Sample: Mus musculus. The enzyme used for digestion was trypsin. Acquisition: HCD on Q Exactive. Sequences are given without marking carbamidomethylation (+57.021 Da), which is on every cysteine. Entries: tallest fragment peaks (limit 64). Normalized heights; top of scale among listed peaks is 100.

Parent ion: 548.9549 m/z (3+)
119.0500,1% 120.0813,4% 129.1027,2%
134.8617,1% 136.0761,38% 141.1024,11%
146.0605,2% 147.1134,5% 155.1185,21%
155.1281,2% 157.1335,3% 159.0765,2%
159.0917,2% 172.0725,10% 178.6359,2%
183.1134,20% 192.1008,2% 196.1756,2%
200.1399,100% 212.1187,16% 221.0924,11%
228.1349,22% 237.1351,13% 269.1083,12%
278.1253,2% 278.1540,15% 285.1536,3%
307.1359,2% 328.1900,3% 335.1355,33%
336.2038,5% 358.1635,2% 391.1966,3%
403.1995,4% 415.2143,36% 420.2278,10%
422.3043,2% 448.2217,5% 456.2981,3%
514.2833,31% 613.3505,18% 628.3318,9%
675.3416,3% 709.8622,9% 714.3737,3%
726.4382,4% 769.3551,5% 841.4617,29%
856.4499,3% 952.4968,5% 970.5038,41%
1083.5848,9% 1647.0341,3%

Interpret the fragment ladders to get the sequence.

The precursor at m/z 548.9549 with charge 3+ has a neutral mass of 1643.843 Da.

Beginning at water plus a proton (19.018), read the y ions from the C-terminus:
y1 147.1134: +128.0956 = K
y2 278.1540: +131.0406 = M
y3 415.2143: +137.0603 = H
y4 514.2833: +99.0690 = V
y5 613.3505: +99.0672 = V
y6 726.4382: +113.0877 = L/I
y7 841.4617: +115.0235 = D
y8 970.5038: +129.0421 = E
y9 1083.5848: +113.0810 = L/I
End of the y ladder to MH+: 561.27 = a stretch that the mass alone does not identify

b ladder as read from the N-terminus, with a proton (1.007) as the base:
b2 228.1349: +227.1276 = perhaps A + R, or L/I + N, or Q + V (order unknown)
b3 391.1966: +163.0617 = Y
b4 448.2217: +57.0251 = G
b6 675.3416: +227.1199 = perhaps A + R, or L/I + N, or Q + V (order unknown)

Given the precursor mass, the b ion at 448.2217 and the y ion at 1083.5848 break bonds that are 114.05 apart: N

Partial sequence: <227.1276>YGNLEDLVVHMK. Leu and Ile weigh the same, so both are written L.

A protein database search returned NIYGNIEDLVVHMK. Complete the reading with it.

NI weighs 227.127, for the gap of 227.1276.
Total: 1643.834 Da calculated, 1643.843 Da from the precursor.

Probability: 99%
Labelled peaks: y1-H2O+ 129.1027 | Imm-Y 136.0761 | y1+ 147.1134 | internal-GN 172.0725 | a2+ 200.1399 | internal-YG 221.0924 | b2+ 228.1349 | internal-VH 237.1351 | internal-HM 269.1083 | y2+ 278.1540 | internal-DLV 328.1900 | internal-YGN 335.1355 | internal-VVH 336.2038 | internal-IED 358.1635 | b3+ 391.1966 | y3+ 415.2143 | a4+ 420.2278 | b4+ 448.2217 | y4+ 514.2833 | y5+ 613.3505 | b6+ 675.3416 | y6+ 726.4382 | y7+ 841.4617 | y8-H2O+ 952.4968 | y8+ 970.5038 | y9+ 1083.5848